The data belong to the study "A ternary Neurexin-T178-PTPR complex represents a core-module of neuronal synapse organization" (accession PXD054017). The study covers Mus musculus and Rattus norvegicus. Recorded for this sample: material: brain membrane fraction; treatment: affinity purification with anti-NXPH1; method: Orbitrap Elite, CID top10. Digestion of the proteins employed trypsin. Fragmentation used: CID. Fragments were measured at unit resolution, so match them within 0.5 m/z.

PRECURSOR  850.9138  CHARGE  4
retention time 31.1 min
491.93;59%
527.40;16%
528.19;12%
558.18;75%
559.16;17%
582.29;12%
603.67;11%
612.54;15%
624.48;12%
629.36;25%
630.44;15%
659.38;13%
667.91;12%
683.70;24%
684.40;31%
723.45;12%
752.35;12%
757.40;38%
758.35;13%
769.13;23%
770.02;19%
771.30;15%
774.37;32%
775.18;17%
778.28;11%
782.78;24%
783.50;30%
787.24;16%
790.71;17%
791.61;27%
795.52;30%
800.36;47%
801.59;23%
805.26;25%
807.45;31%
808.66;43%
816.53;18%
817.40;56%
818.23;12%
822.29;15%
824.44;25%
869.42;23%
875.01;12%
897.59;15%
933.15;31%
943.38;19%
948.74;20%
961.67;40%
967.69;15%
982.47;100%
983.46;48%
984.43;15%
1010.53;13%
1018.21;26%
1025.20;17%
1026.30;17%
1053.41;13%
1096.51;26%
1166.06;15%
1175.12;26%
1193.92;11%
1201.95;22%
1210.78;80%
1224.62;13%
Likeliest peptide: QPQTQQQQQ[+0.9840]QQQQQQGLGQQAPQQAPSQAR (speculative, 15%); or QPQTQQQQ[+0.9840]QQQQQQQGLGQQAPQQAPSQAR (speculative, 10%); or QPQTQQ[+0.9840]QQQQQQQQQGLGQQAPQQAPSQAR (speculative, 10%); or Q[+0.9840]PQTQQQQQQQQQQQGLGQQAPQQAPSQAR (speculative, 5%)
The doubt is over which residue is modified.
Precursor neutral mass: 3399.626 Da
Peaks accounted for under the best match: 558.18 [y5+], 629.36 [y6+], 757.40 [y7+], 982.47 [y9+], 491.93 [y9++], 1053.41 [y10+], 527.40 [y10++], 769.13 [y15++], 1025.20 [y19++], 1096.51 [b9+], 1224.62 [b10+], 933.15 [b15++], 961.67 [b16++], 1018.21 [b17++], 559.16 [y5+ isotope], 758.35 [y7+ isotope], 983.46 [y9+ isotope]